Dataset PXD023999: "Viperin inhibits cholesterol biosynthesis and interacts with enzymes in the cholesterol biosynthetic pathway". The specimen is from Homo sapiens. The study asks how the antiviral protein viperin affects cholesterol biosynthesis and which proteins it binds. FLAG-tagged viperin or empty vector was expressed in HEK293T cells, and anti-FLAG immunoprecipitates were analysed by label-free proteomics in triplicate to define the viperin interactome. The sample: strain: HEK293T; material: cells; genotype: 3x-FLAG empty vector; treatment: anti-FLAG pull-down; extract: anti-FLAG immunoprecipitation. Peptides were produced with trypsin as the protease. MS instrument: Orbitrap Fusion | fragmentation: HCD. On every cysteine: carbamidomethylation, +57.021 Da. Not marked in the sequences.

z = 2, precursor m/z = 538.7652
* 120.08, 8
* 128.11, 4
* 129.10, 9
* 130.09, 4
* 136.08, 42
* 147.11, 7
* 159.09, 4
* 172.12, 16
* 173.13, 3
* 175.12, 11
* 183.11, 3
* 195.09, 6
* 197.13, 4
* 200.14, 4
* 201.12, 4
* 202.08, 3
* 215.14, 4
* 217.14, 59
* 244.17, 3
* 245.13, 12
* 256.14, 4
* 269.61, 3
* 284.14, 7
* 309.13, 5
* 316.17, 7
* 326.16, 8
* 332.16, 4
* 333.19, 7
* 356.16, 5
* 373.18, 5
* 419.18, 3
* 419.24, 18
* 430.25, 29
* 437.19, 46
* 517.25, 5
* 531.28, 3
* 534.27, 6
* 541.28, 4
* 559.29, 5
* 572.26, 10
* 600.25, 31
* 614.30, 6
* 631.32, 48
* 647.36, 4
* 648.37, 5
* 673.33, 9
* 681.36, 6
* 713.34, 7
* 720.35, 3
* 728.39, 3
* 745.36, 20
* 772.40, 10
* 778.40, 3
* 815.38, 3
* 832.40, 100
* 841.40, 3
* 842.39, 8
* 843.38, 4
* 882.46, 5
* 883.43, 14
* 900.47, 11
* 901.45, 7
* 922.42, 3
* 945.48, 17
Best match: MLSNPDLMR 0.99
Calculated monoisotopic mass: 1075.5154 Da
Precursor error: +0.4 ppm
Neutral mass: 1075.516 Da
Annotation: y1 (175.12); y3 (419.24); y4 (534.27); y5 (631.32); y5(2+) (316.17); y6 (745.36); y7 (832.40); y8 (945.48); b2 (245.13); b3 (332.16); y5-NH3 (614.30); y7-NH3 (815.38); a2 (217.14); int LS-CO (173.13); int LS-H2O (183.11); int LS (201.12); int SN (202.08)